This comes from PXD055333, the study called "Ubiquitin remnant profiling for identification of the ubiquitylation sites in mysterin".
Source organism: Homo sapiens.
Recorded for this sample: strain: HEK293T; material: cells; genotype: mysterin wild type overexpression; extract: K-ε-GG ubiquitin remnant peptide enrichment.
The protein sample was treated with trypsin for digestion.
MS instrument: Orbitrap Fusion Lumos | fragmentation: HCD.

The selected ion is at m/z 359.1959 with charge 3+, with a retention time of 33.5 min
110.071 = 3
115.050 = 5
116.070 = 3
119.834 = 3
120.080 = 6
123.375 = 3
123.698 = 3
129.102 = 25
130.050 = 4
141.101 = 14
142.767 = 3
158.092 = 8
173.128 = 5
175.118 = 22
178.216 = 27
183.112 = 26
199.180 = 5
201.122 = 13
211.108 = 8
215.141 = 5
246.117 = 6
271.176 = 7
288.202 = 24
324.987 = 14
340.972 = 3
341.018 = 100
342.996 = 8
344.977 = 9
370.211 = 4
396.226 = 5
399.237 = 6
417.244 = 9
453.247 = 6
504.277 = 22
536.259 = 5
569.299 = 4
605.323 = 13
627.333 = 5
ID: EVK[GG]TSELR
Estimated confidence: confident, 99%
Competing matches: none in contention
Modifications: a diglycine remnant of ubiquitin on K3; Calculated mass: 1074.5669 Da; Error: -1.0 ppm; Share of listed intensity explained: 31%; Protein: Importin-7 (IPO7, O95373); Residues: 772-779; Species: Homo sapiens; Precursor neutral mass: 1074.566 Da; Order taken from the database: E1-K3
Fragment matches: 288.202 (y2), 504.277 (y4), 175.118 (y1), 201.122 (a2), 605.323 (y5), 417.244 (y3), 158.092 (y1-NH3), 211.108 (b2-H2O), 271.176 (y2-NH3), 453.247 (b3-H2O), 399.237 (y3-H2O)